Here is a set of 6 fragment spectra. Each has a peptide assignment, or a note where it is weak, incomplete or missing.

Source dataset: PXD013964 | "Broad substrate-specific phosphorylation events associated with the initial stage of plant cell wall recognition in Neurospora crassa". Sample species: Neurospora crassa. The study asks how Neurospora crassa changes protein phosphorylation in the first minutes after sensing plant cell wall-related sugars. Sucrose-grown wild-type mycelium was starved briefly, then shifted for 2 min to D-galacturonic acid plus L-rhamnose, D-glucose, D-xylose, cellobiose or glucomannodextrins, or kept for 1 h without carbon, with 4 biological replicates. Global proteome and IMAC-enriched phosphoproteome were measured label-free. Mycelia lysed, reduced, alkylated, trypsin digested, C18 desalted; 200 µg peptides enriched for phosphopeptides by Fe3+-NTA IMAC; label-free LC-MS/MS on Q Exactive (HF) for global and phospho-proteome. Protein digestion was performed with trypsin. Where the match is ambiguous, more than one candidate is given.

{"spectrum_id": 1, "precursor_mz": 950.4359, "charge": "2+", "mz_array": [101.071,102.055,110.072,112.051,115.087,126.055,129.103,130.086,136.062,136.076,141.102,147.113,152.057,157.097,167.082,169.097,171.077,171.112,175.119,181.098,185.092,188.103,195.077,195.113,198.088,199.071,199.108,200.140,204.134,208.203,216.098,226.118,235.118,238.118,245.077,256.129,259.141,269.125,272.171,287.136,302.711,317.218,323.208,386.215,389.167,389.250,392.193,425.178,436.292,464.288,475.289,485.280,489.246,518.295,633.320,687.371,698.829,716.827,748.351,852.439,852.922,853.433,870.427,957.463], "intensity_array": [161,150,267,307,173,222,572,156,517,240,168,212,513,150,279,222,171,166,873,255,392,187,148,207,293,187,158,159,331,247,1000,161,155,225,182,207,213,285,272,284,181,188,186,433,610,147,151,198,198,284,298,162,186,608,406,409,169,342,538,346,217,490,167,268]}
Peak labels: 216.098 -> b_2, 129.103 -> y_1-H2O, 687.371 -> y_7, 204.134 -> y_2, 475.289 -> y_5, 198.088 -> b_2-H2O, 269.125 -> b_3-H2O, 287.136 -> b_3, 957.463 -> y_10-H3PO4, 259.141 -> a_3, 147.113 -> y_1, 317.218 -> y_3, 199.071 -> b_2-NH3, 188.103 -> a_2, 870.427 -> y_9-H2O, 130.086 -> y_1-NH3
Leading candidate: NTASSVATLS[+79.9663]SNPDGTLGK
ID confidence: 35%
Also possible: NTASSVATLSS[+79.9663]NPDGTLGK [30%]; NTASSVAT[+79.9663]LSSNPDGTLGK [10%]; NTASS[+79.9663]VATLSSNPDGTLGK [10%]; another sequence or form [15%]
Positional isomers that this scan does not fully resolve.
Observed mass: 1898.857 Da

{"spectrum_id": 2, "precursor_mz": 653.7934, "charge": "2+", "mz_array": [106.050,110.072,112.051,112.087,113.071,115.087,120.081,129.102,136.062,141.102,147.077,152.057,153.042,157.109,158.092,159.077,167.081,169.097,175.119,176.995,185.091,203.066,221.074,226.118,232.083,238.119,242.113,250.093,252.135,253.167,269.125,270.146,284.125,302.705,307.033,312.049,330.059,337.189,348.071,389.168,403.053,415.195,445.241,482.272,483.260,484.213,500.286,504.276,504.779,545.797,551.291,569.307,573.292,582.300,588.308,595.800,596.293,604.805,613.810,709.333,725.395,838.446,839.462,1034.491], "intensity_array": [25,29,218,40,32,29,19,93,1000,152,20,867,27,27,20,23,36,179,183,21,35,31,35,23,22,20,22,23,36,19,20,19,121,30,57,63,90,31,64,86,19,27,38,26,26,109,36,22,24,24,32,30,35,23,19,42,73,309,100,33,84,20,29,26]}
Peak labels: 604.805 -> parent-H3PO4^2, 175.119 -> y_1, 484.213 -> b_4-H3PO4, 725.395 -> y_6, 112.087 -> Imm-R-NH3, 500.286 -> y_4, 709.333 -> b_6-H3PO4, 415.195 -> b_3, 157.109 -> y_1-H2O, 1034.491 -> b_9-H3PO4, 483.260 -> y_4-NH3, 482.272 -> y_4-H2O, 269.125 -> b_2-NH3, 158.092 -> y_1-NH3
Leading candidate: REES[+79.9663]PQPLDR
ID confidence: 90%
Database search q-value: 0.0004
Observed mass: 1305.572 Da

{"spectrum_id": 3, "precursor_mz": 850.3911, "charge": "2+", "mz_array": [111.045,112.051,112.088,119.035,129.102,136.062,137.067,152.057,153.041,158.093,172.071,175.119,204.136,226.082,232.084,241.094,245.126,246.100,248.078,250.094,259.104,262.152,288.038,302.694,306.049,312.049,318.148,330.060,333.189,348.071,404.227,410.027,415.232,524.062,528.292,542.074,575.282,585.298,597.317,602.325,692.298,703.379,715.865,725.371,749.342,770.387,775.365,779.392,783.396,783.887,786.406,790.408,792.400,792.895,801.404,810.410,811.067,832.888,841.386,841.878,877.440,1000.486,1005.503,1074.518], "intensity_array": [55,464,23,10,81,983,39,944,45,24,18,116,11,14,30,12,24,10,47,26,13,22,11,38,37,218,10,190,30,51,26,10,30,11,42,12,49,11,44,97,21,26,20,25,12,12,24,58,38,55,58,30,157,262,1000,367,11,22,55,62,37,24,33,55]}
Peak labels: 801.404 -> parent-H3PO4^2, 175.119 -> y_1, 602.325 -> y_6, 841.878 -> parent-NH3^2, 1074.518 -> y_11-H3PO4, 841.386 -> parent-H2O^2, 597.317 -> b_6-H3PO4, 528.292 -> b_5, 877.440 -> y_9, 1005.503 -> y_10, 790.408 -> y_8, 333.189 -> y_3, 703.379 -> y_7, 404.227 -> y_4, 725.371 -> b_7-H3PO4, 1000.486 -> b_10-H3PO4, 158.093 -> y_1-NH3, 245.126 -> y_2-NH3, 112.088 -> Imm-R-NH3, 262.152 -> y_2, 715.865 -> y_14-H3PO4^2, 172.071 -> b_2, 259.104 -> b_3, 241.094 -> b_3-H2O, 585.298 -> y_6-NH3
Leading candidate: NGSLRS[+79.9663]QSSTPTAASR
ID confidence: 99%
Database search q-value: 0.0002
Observed mass: 1698.768 Da

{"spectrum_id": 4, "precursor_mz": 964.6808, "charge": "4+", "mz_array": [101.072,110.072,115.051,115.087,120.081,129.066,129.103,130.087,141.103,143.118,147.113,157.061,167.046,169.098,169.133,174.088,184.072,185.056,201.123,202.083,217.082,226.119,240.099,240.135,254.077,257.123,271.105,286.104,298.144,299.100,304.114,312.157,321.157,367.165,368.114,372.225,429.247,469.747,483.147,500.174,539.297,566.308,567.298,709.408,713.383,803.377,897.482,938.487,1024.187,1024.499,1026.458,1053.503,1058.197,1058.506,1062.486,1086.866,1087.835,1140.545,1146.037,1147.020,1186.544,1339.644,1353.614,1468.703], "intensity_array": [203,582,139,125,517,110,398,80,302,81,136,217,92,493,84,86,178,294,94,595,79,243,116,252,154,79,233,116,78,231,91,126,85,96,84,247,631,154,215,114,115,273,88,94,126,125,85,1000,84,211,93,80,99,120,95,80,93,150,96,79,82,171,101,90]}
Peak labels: 938.487 -> y_8, 429.247 -> y_4, 202.083 -> b_2, 110.072 -> Imm-H, 120.081 -> Imm-F, 169.098 -> AP internal, 129.103 -> y_1-H2O, 141.103 -> AP-CO internal, 185.056 -> b_2-NH3, 566.308 -> y_5, 240.135 -> APA internal, 372.225 -> y_3, 226.119 -> PQ internal, 271.105 -> b_3-H3PO4, 101.072 -> Imm-Q, 184.072 -> b_2-H2O, 1339.644 -> y_12, 469.747 -> y_8^2, 1140.545 -> y_10, 147.113 -> y_1, 713.383 -> y_6, 312.157 -> PVD internal, 803.377 -> y_14^2, 286.104 -> DST-H2O internal, 500.174 -> b_5-H3PO4, 1146.037 -> y_22^2, 1026.458 -> y_19^2, 304.114 -> DST internal, 1468.703 -> y_13, 174.088 -> a_2, 1053.503 -> y_9, 1086.866 -> y_32^3, 130.087 -> y_1-NH3
Leading candidate: SNS[+79.9663]NDSTGIARPVDAPAASNASSHEAQSDPQFHGPQK
ID confidence: 35%
Also possible: SNSNDS[+79.9663]TGIARPVDAPAASNASSHEAQSDPQFHGPQK [30%]; SNSNDST[+79.9663]GIARPVDAPAASNASSHEAQSDPQFHGPQK [15%]; another sequence or form [20%]
Positional isomers that this scan does not fully resolve.
Observed mass: 3854.694 Da

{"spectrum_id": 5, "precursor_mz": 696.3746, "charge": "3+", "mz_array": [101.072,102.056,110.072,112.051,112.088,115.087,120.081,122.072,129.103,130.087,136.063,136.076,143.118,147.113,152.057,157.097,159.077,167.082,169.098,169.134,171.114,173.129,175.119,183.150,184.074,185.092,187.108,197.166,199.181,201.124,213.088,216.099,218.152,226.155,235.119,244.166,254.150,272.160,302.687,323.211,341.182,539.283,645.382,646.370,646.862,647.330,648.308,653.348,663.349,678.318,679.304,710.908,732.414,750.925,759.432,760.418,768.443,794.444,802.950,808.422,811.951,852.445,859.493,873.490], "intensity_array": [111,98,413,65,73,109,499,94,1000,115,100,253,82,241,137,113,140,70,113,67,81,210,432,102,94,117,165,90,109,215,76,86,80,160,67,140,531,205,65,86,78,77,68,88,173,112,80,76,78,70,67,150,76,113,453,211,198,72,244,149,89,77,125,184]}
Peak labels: 254.150 -> b_3-H2O, 759.432 -> y_14-H3PO4^2, 175.119 -> y_1, 802.950 -> y_15-H3PO4^2, 272.160 -> b_3, 873.490 -> y_8, 710.908 -> y_13-H3PO4^2, 808.422 -> y_14^2, 244.166 -> a_3, 159.077 -> b_2, 859.493 -> y_16-H3PO4^2, 647.330 -> y_11^2, 101.072 -> Imm-Q, 323.211 -> PPK internal, 112.088 -> Imm-R-NH3
Leading candidate: ASLLSPPKPRS[+79.9663]PTTALSQR
ID confidence: 80%
Also possible: another sequence or form [20%]
Observed mass: 2086.102 Da

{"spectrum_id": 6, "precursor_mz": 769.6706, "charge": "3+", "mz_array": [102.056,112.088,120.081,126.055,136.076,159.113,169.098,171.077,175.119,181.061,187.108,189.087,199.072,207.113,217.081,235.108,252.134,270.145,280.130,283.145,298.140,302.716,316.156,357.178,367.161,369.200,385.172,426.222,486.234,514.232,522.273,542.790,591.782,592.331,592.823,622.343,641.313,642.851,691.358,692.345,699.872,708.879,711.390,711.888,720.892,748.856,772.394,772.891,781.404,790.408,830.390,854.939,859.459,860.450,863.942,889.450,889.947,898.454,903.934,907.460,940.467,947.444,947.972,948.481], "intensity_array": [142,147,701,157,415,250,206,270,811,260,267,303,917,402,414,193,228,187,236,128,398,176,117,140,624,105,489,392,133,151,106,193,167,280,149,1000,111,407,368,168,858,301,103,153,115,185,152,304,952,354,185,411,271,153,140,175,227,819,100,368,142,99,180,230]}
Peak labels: 622.343 -> y_6, 199.072 -> b_2-H2O, 175.119 -> y_1, 120.081 -> Imm-F, 385.172 -> b_4-H2O, 136.076 -> Imm-Y, 217.081 -> b_2, 298.140 -> b_3-H2O, 426.222 -> y_4, 691.358 -> y_7-H3PO4, 189.087 -> a_2, 859.459 -> y_9-H3PO4, 748.856 -> y_14-H3PO4^2, 830.390 -> y_15-H3PO4^2, 591.782 -> y_11-H3PO4^2, 112.088 -> Imm-R-NH3, 102.056 -> a_1, 641.313 -> y_12-H3PO4^2, 369.200 -> y_3, 903.934 -> y_16-H3PO4^2, 947.444 -> y_17-H3PO4^2
Leading candidate: ESVSFYNTVS[+79.9663]RPAS[+79.9663]PVGGHR
ID confidence: 75%
Also possible: ESVS[+79.9663]FYNTVSRPAS[+79.9663]PVGGHR [10%]; ES[+79.9663]VSFYNTVSRPAS[+79.9663]PVGGHR [10%]
Positional isomers that this scan does not fully resolve.
Observed mass: 2305.990 Da